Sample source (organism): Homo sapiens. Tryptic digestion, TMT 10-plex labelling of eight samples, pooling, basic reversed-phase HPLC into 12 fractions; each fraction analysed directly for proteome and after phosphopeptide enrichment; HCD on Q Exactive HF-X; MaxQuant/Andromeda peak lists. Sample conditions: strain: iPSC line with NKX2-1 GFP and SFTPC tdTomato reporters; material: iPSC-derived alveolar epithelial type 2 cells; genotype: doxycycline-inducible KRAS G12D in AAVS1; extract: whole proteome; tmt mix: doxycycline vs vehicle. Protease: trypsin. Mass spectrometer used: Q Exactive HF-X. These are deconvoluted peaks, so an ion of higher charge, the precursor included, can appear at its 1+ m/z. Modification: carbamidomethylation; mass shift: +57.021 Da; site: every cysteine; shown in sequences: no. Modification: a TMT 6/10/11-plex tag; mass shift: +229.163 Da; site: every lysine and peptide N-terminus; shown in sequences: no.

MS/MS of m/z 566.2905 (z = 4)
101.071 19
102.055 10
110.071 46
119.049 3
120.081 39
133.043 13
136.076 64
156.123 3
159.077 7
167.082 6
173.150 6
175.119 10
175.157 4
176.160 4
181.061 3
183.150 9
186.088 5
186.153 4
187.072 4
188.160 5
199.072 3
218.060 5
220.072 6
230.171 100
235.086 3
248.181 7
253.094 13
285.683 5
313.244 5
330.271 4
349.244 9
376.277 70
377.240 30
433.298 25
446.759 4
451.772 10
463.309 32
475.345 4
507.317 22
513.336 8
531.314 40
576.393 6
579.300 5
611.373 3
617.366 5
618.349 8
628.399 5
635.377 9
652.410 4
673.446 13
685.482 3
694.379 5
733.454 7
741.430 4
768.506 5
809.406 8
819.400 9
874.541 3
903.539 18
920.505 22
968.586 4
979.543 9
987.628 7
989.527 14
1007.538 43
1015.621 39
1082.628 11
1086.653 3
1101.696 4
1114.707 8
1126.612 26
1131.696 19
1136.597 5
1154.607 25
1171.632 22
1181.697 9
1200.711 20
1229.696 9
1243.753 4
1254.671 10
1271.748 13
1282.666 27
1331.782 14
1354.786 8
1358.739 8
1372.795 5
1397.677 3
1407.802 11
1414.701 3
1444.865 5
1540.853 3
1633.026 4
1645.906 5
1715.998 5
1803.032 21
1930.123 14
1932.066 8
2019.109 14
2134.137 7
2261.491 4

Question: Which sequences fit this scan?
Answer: RLEYESFQCGQQMK (confidence 99%)

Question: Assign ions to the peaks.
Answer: 230.171 -> cleaved tag; 376.277 -> y1; 136.076 -> immonium Y; 1007.538 -> b6; 120.081 -> immonium F; 1282.666 -> b8; 1126.612 -> a7; 1154.607 -> b7; 507.317 -> y2; 920.505 -> b5; 101.071 -> immonium Q; 989.527 -> b6-H2O; 133.043 -> immonium C(cam); 102.055 -> immonium E; 1254.671 -> a8; 979.543 -> a6; 635.377 -> y3; 618.349 -> y3-NH3; 617.366 -> y3-H2O; 1136.597 -> b7-H2O; 628.399 -> b3; 611.373 -> b3-NH3

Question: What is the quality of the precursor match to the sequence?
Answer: The theoretical value, m/z 566.2907, yields a relative error of -0.4 ppm.

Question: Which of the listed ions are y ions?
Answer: y1, y2 and y3.

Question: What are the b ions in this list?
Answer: b3, b5, b6, b7 and b8.